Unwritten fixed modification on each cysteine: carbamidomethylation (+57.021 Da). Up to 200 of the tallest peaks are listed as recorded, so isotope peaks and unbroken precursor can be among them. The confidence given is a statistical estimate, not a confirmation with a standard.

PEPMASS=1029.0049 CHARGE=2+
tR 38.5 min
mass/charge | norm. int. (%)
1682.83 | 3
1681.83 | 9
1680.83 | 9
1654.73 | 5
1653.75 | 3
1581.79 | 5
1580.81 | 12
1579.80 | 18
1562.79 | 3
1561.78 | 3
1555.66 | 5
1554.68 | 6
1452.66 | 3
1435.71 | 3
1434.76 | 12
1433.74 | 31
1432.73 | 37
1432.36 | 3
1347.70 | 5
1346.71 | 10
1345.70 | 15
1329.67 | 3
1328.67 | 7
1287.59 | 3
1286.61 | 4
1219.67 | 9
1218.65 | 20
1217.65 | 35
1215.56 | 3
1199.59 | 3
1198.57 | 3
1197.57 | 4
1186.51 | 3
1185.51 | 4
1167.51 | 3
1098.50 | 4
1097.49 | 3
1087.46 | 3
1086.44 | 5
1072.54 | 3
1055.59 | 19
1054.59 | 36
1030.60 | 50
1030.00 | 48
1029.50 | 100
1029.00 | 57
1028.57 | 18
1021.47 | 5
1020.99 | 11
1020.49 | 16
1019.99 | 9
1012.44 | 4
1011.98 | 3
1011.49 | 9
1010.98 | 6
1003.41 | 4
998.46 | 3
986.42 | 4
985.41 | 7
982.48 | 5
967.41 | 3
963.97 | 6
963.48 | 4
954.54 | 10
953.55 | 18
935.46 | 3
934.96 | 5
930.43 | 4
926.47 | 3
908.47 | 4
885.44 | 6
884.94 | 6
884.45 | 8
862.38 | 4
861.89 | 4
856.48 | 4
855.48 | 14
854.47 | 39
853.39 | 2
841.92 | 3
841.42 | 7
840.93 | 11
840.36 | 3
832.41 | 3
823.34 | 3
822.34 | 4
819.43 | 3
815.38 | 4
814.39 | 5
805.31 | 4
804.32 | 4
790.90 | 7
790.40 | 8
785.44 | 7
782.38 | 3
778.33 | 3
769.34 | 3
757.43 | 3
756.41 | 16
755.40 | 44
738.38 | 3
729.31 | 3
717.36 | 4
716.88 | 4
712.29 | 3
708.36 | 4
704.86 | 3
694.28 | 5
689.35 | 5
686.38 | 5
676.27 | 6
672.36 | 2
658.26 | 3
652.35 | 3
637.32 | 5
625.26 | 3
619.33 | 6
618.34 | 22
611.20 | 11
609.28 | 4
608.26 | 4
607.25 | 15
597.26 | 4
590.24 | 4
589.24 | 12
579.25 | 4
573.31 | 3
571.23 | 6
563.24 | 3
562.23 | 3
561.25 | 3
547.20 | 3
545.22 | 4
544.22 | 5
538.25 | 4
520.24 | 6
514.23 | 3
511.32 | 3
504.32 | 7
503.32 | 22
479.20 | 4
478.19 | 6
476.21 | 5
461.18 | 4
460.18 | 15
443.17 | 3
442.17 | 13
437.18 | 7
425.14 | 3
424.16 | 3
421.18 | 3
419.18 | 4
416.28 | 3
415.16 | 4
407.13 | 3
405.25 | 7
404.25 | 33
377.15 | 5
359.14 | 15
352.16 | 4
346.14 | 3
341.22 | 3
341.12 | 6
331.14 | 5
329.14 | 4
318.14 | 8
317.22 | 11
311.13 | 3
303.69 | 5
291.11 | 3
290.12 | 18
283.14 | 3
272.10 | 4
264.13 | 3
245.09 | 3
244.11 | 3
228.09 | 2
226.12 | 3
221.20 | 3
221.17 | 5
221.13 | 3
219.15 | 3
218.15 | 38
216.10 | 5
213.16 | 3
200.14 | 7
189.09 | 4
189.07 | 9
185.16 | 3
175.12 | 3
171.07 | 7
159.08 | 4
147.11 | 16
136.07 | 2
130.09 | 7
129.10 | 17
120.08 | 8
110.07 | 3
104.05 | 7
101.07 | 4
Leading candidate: MGTSTFSQYTVVHDVSVAK, firm, 99%
Modifications: none | Molecular formula: C90H141N23O30S | Mass error: +0.8 ppm | Backbone bonds with an ion: 18 of 18 | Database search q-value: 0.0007
Annotated peaks:
101.07,imm(Q)
104.05,imm(M)
110.07,imm(H)
120.08,imm(F)
129.10,y1-H2O+
130.09,y1-NH3+
136.07,imm(Y)
147.11,y1+
159.08,internal GT
171.07,internal TS-H2O
189.07,b2+
189.09,internal TS
200.14,y2-H2O+
216.10,internal SQ
218.15,y2+
219.15,y2+ isotope
272.10,b3-H2O+
290.12,b3+
317.22,y3+
352.16,internal VHD
359.14,b4-H2O+
377.15,b4+
404.25,y4+
405.25,y4+ isotope
460.18,b5-H2O+
461.18,b5-H2O+ isotope
478.19,b5+
479.20,b5+ isotope
503.32,y5+
597.26,a6+
607.25,b6-H2O+
608.26,b6-H2O+ isotope
618.34,y6+
625.26,b6+
694.28,b7-H2O+
708.36,y13-NH3++
712.29,b7+
716.88,y13++
738.38,y7-NH3+
755.40,y7+
756.41,y7+ isotope
769.34,b14-NH3++
790.40,y14++
790.90,y14++ isotope
822.34,b8-H2O+
823.34,b8-H2O+ isotope
832.41,y15-NH3++
840.36,b8+
840.93,y15++
854.47,y8+
855.48,y8+ isotope
856.48,y8+ 2nd isotope
861.89,b16-H2O++
862.38,b16-H2O++ isotope
884.45,y16++
953.55,y9+
963.48,y18++
963.97,y18++ isotope
985.41,b9-H2O+
1003.41,b9+
1019.99,p-H2O++
1020.49,p-NH3++
1020.99,p-NH3++ isotope
1029.00,p++
1029.50,p++ isotope
1030.00,p++ 2nd isotope
1054.59,y10+
1055.59,y10+ isotope
1185.51,b11-H2O+
1186.51,b11-H2O+ isotope
1217.65,y11+
1218.65,y11+ isotope
1328.67,y12-NH3+
1329.67,y12-NH3+ isotope
1345.70,y12+
1346.71,y12+ isotope
1347.70,y12+ 2nd isotope
1432.73,y13+
1433.74,y13+ isotope
1554.68,b14+
1561.78,y14-H2O+
1562.79,y14-H2O+ isotope
1579.80,y14+
1580.81,y14+ isotope
1653.75,b15+

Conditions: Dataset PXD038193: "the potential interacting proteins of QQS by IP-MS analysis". Biological source: Arabidopsis thaliana. Sample details: material: anthers; time: flower stage 12-15; genotype: QQS overexpression (35S:QQS-Flag); extract: anti-FLAG immunoprecipitation. The proteins were cleaved with trypsin. Instrument and fragmentation method: LTQ, HCD.